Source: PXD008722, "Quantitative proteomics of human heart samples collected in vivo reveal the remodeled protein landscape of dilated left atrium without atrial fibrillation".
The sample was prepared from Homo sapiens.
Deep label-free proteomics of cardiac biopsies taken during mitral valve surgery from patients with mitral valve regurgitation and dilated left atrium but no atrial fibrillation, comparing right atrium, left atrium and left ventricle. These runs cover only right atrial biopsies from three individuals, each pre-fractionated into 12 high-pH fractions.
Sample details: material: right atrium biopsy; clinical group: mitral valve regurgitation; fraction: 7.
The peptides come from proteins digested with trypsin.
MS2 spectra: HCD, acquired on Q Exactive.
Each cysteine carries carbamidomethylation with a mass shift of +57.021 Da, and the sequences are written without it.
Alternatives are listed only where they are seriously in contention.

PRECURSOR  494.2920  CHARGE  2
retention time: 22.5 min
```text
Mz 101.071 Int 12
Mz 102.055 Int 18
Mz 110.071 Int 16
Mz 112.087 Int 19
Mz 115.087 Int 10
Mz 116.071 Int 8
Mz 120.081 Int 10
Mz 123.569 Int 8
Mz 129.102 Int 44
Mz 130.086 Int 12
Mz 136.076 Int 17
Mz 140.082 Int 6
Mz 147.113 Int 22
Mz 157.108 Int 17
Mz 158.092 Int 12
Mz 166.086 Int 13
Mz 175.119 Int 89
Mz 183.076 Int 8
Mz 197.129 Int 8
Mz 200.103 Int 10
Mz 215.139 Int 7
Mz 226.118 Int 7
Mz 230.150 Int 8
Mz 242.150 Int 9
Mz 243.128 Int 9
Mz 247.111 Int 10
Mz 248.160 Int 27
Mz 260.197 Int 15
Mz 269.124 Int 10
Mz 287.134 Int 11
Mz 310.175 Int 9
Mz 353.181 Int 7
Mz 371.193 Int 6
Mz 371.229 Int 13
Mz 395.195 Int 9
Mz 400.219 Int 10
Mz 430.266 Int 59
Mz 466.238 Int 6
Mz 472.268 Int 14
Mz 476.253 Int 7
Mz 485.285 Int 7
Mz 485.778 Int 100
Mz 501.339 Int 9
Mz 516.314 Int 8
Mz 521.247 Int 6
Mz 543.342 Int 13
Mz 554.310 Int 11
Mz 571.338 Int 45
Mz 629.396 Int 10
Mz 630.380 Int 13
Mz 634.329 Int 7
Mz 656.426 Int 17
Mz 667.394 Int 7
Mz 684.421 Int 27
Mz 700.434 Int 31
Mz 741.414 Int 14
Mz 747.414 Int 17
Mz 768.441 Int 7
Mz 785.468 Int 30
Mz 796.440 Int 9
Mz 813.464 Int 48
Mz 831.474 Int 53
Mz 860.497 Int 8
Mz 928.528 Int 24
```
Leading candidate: RMALVLER
Confidence: firm, 99%
Mods: none; Calculated mass: 986.5695 Da; Share of listed intensity explained: 53%; Cleavages seen: 7 of 7; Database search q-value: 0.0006; Source protein: Triokinase/FMN cyclase (TKFC, Q3LXA3); Organism: Homo sapiens; Neutral mass: 986.569 Da
Assignments:
- 102.055: immonium E
- 112.087: immonium R-NH3
- 157.108: y1-H2O
- 158.092: y1-NH3
- 175.119: y1
- 287.134: y2-NH3
- 400.219: y3-NH3
- 472.268: b4
- 485.285: p-H2O^2
- 485.778: p-NH3^2
- 516.314: y4
- 543.342: a5
- 554.310: b5-NH3
- 571.338: b5
- 629.396: y5
- 656.426: a6
- 667.394: b6-NH3
- 684.421: b6
- 700.434: y6
- 785.468: a7
- 796.440: b7-NH3
- 813.464: b7
- 831.474: y7